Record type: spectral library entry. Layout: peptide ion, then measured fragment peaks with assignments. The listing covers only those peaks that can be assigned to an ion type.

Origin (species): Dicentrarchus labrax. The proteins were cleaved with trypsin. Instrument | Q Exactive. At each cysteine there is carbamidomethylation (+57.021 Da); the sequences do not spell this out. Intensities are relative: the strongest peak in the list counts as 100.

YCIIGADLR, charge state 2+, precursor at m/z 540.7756
86.097 100 [L/I immonium],
136.076 42 [Y immonium],
175.119 14 [y1],
288.203 16 [y2],
324.101 11 [b2],
531.288 8 [y5],
644.371 7 [y6],
757.455 8 [y7]
Confidence in the match: good

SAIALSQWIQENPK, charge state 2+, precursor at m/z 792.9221
129.102 31 [y1-H2O],
147.113 28 [y1],
157.133 19 [int AI-CO],
159.076 31 [b2],
159.092 16 [W immonium],
185.128 22 [int AI],
201.123 28 [int LS],
227.139 15 [y2-NH3],
244.165 46 [y2],
254.149 27 [b3-H2O],
272.160 100 [b3],
325.186 27 [b4-H2O],
343.197 75 [b4],
358.208 19 [y3],
615.307 36 [y5],
728.394 37 [y6],
914.474 43 [y7],
1042.526 18 [y8],
1129.562 73 [y9],
1313.687 26 [y11]
Confidence in the match: firm

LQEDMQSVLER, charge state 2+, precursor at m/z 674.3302
101.072 13 [Q immonium],
104.053 11 [M immonium],
175.119 45 [y1],
225.123 38 [b2-NH3],
242.150 77 [b2],
258.109 10 [int QE],
371.193 11 [b3],
417.246 30 [y3],
516.315 14 [y4],
603.346 52 [y5],
608.783 20 [y10-H2O 2+],
714.378 17 [y6-NH3],
731.404 41 [y6],
862.444 43 [y7],
977.471 52 [y8],
1088.503 17 [y9-H2O],
1106.514 100 [y9],
1217.543 12 [y10-NH3]
Confidence in the match: firm

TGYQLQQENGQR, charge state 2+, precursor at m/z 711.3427
136.076 100 [Y immonium],
175.119 23 [y1],
322.140 19 [b3],
450.199 20 [b4],
474.242 54 [y4],
603.285 25 [y5],
731.343 36 [y6],
859.399 80 [y7],
972.481 54 [y8]
Confidence in the match: firm

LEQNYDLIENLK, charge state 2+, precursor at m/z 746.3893
129.103 41 [y1-H2O],
130.086 28 [y1-NH3],
136.076 55 [Y immonium],
147.113 54 [y1],
215.139 100 [a2],
243.109 30 [int QN],
243.134 74 [b2],
260.197 24 [y2],
357.176 17 [int IEN],
357.213 18 [y3-NH3],
374.240 49 [y3],
485.272 25 [y4-H2O],
503.282 94 [y4],
616.320 16 [y10-H2O 2+],
616.366 66 [y5],
616.821 21 [y10-H2O 2+ 13C],
729.450 59 [y6],
844.477 88 [y7],
1007.540 62 [y8],
1121.583 37 [y9],
1232.622 28 [y10-NH3]
Confidence in the match: firm